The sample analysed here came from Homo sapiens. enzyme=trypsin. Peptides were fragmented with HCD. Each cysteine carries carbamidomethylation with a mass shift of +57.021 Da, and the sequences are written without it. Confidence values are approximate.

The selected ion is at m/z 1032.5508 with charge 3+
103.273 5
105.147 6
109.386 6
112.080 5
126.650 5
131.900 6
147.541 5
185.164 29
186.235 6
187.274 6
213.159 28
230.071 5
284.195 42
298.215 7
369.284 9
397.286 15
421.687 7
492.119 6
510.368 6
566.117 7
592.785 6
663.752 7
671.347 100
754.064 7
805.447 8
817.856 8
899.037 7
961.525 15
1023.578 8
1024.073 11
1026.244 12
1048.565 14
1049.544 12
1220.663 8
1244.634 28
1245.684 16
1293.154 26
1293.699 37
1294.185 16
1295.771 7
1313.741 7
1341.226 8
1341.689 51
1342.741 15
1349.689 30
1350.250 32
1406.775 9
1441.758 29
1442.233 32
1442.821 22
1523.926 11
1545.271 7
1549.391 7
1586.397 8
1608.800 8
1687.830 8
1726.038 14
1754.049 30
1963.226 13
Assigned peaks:
805.447 y7
1244.634 y11
1341.689 y12 +P
671.347 y12++
1293.154 y22++
1349.689 y23++ +L
1441.758 y25++ +AL
213.159 b2 +LV
284.195 b3 +A
397.286 b4 +L
510.368 b5 +L
1295.771 b11
1024.073 b18++
185.164 a2
298.215 internal-ALL
First choice: LVALLNTLDRWIDETPPVDQPSRFGNK as its M+1 isotope
Reliability: strong, 90%
Modified residues: none
Molecular formula: C139H220N38O42
Matched intensity: 46%
Protein: Serine/threonine-protein phosphatase 2A activator (PTPA, Q15257)
Position in protein: 112-138
Protein's organism: Homo sapiens
Neutral mass: 3094.631 Da (M+1 peak)